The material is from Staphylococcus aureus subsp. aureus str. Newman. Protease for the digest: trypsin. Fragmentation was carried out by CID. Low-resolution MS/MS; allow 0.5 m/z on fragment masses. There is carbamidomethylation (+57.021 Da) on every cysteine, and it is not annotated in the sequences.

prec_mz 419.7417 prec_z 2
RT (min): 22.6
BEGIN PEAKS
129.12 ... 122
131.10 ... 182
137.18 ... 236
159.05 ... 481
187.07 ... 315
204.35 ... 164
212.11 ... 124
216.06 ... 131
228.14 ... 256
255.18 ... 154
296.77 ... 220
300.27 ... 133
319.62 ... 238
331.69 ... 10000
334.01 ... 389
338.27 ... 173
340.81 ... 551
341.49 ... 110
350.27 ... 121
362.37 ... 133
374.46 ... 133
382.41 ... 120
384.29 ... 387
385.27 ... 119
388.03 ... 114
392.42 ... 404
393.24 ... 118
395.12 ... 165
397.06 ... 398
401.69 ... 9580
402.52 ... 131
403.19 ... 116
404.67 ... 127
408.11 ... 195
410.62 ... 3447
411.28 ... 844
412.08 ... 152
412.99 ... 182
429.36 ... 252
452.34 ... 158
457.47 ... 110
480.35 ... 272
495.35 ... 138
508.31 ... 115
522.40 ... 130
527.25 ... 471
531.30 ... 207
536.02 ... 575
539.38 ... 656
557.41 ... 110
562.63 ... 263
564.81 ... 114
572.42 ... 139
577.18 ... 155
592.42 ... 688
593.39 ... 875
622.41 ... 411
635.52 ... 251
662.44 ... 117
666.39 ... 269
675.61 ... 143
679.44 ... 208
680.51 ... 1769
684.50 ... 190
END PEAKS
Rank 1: ASSPVIEK[Label:13C(6)15N(2)]
Posterior probability: 98%
PTMs: a heavy SILAC label on K8
Formula: C30[13C]6H63N7[15N]2O13
Intensity explained: 47%
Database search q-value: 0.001
Taxon: Staphylococcus aureus
Residues the ladder does not order: P4-V5, I6-K8
Explained peaks: y1-H2O (137.18), b2 (159.05), b3-H2O (228.14), y6-H2O 2+ (331.69), y6 2+ (340.81), y7 2+ (384.29), y3 (397.06), parent-H2O 2+ (410.62), y5 (593.39), b7-H2O (666.39), y6 (680.51)